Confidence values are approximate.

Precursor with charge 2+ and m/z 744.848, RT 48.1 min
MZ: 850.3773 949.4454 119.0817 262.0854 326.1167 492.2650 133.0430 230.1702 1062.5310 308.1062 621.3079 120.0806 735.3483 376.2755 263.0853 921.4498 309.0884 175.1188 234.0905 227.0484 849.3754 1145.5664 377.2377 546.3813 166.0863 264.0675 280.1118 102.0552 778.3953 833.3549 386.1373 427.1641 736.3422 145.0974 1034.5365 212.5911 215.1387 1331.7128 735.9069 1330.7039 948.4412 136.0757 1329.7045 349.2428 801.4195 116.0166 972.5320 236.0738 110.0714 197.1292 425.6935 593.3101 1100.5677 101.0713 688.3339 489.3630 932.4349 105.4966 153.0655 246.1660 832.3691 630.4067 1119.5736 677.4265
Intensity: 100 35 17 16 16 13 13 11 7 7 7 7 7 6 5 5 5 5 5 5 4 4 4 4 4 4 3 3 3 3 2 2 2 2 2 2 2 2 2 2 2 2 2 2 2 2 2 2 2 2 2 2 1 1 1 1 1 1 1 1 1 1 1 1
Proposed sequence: (+229.16)-FDENDVITC(+57.02)F, near certain
Mods: a TMT 6/10/11-plex tag on the N-terminus and carbamidomethylation on C9 | Elemental formula: C63[13C]4H98N13[15N]O22S | Matched intensity: 72% | From protein: Heterogeneous nuclear ribonucleoprotein U (HNRNPU, Q00839) | Protein's organism: Homo sapiens
Peaks accounted for: 166.0863 is y1, 326.1167 is y2, 427.1641 is y3, 377.2377 is b1, 492.2650 is b2, 621.3079 is b3, 735.3483 is b4, 850.3773 is b5, 949.4454 is b6, 1062.5310 is b7, 308.1062 is y2-18, 832.3691 is b5-18, 833.3549 is b5-17, 1145.5664 is b8-18, 349.2428 is a1, 593.3101 is a3, 921.4498 is a6, 1034.5365 is a7, 197.1292 is int IT-18, 215.1387 is int IT, 234.0905 is int TC(+57.02)-28, 262.0854 is int TC(+57.02), 102.0552 is imm E, 120.0806 is imm F, 133.0430 is imm C(cam), 230.1702 is whole tag

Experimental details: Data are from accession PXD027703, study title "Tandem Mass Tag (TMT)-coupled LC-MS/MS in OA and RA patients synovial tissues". Biological source: Homo sapiens. Sample details: run type: fraction series; material: synovial tissue; mixed groups: rheumatoid arthritis pools and osteoarthritis pools; extract: high pH reversed-phase peptide fraction. Proteolytic enzyme: trypsin. These are HCD spectra acquired on Q Exactive.